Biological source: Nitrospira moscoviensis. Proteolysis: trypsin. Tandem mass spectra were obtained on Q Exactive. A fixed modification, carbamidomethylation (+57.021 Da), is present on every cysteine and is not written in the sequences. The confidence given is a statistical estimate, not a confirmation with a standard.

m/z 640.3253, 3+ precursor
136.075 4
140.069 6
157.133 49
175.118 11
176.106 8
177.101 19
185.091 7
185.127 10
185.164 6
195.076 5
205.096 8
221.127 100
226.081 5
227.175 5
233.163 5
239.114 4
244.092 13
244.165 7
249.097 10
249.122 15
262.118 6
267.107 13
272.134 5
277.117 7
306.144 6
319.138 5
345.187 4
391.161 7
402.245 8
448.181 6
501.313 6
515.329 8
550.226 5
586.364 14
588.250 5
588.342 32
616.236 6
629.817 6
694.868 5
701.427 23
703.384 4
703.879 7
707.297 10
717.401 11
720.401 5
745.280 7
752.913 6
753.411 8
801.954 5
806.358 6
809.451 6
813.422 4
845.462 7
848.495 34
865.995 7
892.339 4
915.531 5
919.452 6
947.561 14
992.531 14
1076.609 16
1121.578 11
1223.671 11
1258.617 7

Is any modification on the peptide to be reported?
None.

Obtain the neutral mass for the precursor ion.
1917.954 Da; that is (m/z − 1.00728) times 3.

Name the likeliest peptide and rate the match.
1) TFGFNEFEVFLSTRPK (confidence 99%)

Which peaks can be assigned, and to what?
| m/z | ion |
|---|---|
| 221.127 | a2 |
| 244.165 | y2 |
| 249.122 | b2 |
| 306.144 | b3 |
| 319.138 | GFN internal |
| 345.187 | STR internal |
| 391.161 | FNE internal |
| 448.181 | GFNE internal |
| 501.313 | y4 |
| 550.226 | b5-NH3 |
| 588.342 | y5 |
| 701.427 | y6 |
| 848.495 | y7 |
| 947.561 | y8 |
| 1076.609 | y9 |
| 1223.671 | y10 |
Likely interfering peptide: AISDFEHEFQMALINR, 3+, precursor 640.98. Ions: y1 175.118, b2 185.127, y3 402.245, y4 515.329, y5 586.364, y6 717.401, y7 845.462, y8 992.531, y9 1121.578